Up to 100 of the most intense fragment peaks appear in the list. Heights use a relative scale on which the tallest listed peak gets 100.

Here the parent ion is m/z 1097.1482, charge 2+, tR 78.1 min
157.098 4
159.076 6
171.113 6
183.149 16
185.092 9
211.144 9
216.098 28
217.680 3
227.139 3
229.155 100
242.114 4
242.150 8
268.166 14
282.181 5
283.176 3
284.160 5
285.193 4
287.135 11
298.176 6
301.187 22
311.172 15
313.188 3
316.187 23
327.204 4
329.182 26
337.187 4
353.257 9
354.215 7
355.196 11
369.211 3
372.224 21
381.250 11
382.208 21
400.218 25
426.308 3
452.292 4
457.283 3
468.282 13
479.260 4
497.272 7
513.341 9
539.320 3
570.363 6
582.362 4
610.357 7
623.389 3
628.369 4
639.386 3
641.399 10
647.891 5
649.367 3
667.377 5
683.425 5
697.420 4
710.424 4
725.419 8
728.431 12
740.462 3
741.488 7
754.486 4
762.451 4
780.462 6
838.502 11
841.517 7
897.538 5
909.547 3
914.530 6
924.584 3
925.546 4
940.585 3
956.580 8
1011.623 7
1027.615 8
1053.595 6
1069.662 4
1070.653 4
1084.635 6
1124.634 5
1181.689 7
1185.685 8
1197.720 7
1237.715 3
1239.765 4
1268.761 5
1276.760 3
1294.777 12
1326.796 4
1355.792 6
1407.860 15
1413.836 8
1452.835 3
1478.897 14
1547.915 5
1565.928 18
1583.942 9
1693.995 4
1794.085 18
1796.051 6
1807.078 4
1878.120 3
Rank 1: SAGLAPIGLSSGLLSQKLIASPL, uncertain, 50%; or SAGIAPIGLSSGLISQKLIASPL, uncertain, 50%
Identified fragments for the first candidate: 157.098 int(SP-CO) | 159.076 b2 | 171.113 int(GL) | 185.092 int(SP) | 211.144 y2-H2O | 216.098 b3 | 229.155 y2 | 242.150 int(AGL) | 268.166 int(PIG) | 282.181 int(LAP) | 298.176 y3-H2O | 301.187 a4 | 311.172 b4-H2O | 313.188 int(AGLA) | 316.187 y3 | 329.182 b4 | 369.211 y4-H2O | 372.224 a5 | 381.250 int(PIGL) | 382.208 b5-H2O | 400.218 b5 | 426.308 int(KLIA) | 468.282 int(PIGLS) | 479.260 b6-H2O | 497.272 b6 | 582.362 a7 | 610.357 b7 | 639.386 a8 | 649.367 b8-H2O | 667.377 b8 | 741.488 y7 | 762.451 b9-H2O | 780.462 b9 | 897.538 y18++ | 956.580 y9 | 1069.662 y10 | 1124.634 b13 | 1237.715 b14 | 1239.765 y12 | 1326.796 y13 | 1413.836 y14 | 1565.928 y16-H2O | 1583.942 y16 | 1693.995 b18 | 1794.085 y18 | 1807.078 b19 | 1878.120 b20

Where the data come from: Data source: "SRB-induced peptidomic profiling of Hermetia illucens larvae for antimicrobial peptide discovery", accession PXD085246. Organism(s): Hermetia illucens. Conditions of this sample: material: whole larvae; time: fifth-instar larvae, 24 h after challenge; treatment: untreated control; extract: 8 M urea lysate, ultrafiltration filtrate (peptides). Peptides analyzed as is, no protease digest. Data were collected with HCD fragmentation on Q Exactive HF-X.